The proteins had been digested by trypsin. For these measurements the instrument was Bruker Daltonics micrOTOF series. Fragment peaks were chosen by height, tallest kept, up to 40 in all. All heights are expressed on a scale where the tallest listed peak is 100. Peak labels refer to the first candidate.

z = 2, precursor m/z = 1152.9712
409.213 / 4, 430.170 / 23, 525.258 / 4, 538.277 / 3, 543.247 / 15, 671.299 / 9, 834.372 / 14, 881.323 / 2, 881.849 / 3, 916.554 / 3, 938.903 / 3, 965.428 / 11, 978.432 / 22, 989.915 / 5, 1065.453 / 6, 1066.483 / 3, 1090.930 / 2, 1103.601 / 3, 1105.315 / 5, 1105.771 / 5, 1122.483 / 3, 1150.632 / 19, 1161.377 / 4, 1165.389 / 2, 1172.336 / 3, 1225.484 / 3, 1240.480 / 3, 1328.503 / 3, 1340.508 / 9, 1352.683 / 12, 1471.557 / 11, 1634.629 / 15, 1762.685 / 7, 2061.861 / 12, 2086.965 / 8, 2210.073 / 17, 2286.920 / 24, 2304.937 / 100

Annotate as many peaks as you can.
y3 +FSR: 409.213
y8: 978.432
y9 +S: 1065.453
y10 +C[Carbamidomethyl]: 1225.484
y11 +D: 1340.508
y12 +M: 1471.557
y13 +Y: 1634.629
y14 +Q: 1762.685
y14++: 881.849
y16 +WL: 2061.861
b3 +DQW: 430.170
b4 +L: 543.247
b6 +QY: 834.372
b7 +M: 965.428
b9 +DC[Carbamidomethyl]: 1240.480
precursor: 2304.937

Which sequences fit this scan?
* DQWLQYMDC[Carbamidomethyl]SPDNNEFSR (99%)

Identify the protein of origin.
1,3-beta-glucanosyltransferase (P43SY_004664, A0AAD5M1V6, Pythium insidiosum), residues 258 to 275.

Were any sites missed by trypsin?
None present.